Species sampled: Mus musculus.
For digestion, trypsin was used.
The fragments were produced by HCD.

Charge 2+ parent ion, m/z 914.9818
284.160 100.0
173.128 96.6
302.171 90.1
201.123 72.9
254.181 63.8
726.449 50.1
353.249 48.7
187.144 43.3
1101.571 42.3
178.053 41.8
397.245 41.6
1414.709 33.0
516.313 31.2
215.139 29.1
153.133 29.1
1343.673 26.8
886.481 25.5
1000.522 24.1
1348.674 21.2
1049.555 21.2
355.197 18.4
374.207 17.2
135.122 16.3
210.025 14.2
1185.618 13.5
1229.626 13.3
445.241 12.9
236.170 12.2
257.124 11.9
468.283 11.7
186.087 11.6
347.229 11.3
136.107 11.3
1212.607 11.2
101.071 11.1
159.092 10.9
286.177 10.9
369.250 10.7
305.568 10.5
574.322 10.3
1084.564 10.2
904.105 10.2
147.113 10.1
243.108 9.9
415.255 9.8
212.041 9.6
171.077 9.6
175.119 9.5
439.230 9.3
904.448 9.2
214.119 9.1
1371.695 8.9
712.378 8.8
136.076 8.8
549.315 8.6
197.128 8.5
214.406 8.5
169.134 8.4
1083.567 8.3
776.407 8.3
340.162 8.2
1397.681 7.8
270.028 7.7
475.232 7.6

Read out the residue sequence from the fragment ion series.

At charge 2+, a precursor m/z of 914.9818 gives a neutral mass of 1827.949 Da.

y fragments, read from the C-terminus, starting with one water and one proton (19.018):
y1 153.133: +134.115 = K(+6.02)
y2 254.181: +101.048 = T
y3 353.249: +99.068 = V
y4 516.313: +163.064 = Y
y6 726.449: +210.136 = a mass that would fit L/I + P
y7 886.481: +160.032 = C(+57.02)
y8 1000.522: +114.041 = N
y9 1101.571: +101.049 = T
y10 1229.626: +128.055 = Q
y11 1343.673: +114.047 = N
y12 1414.709: +71.036 = A
Last y ion to whole peptide (MH+): 414.25 = unidentified residues

The b-ion series, read from the N-terminus, with a start of 1.007 (one proton):
b2 201.123: +200.116 = a mass that would fit L/I + S, or T + V
b3 302.171: +101.048 = T
b4 415.255: +113.084 = L/I

Sequence with mass gaps: [gap 200.116]TLANQTNC[+57.0215][gap 210.136]YVTK[+6.0201]. I and L are not distinguished.

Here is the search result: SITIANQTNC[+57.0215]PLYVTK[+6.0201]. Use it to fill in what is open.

- SI: calculated 200.116, observed 200.116
- PL: calculated 210.137, observed 210.136
Whole peptide: calculated 1827.950 Da, measured 1827.949.

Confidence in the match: 99%
Interpreted peaks: b3-H2O+ (284.160), a2+ (173.128), b3+ (302.171), b2+ (201.123), y2+ (254.181), y6+ (726.449), y3+ (353.249), internal IT-CO (187.144), y9+ (1101.571), b4-H2O+ (397.245), y12+ (1414.709), y4+ (516.313), internal IT (215.139), y1+ (153.133), y11+ (1343.673), y7+ (886.481), y8+ (1000.522), internal PLY (374.207), y1-H2O+ (135.122), y10+ (1229.626), y2-H2O+ (236.170), b5-H2O+ (468.283), internal AN (186.087), y1-NH3+ (136.107), y10-NH3+ (1212.607), Q immonium (101.071), internal TIA (286.177), internal PLYVT (574.322), y9-H2O+ M+1 (1084.564), internal NQ (243.108), b4+ (415.255), Y immonium (136.076), internal IT-H2O (197.128), y9-H2O+ (1083.567), y12-NH3+ (1397.681)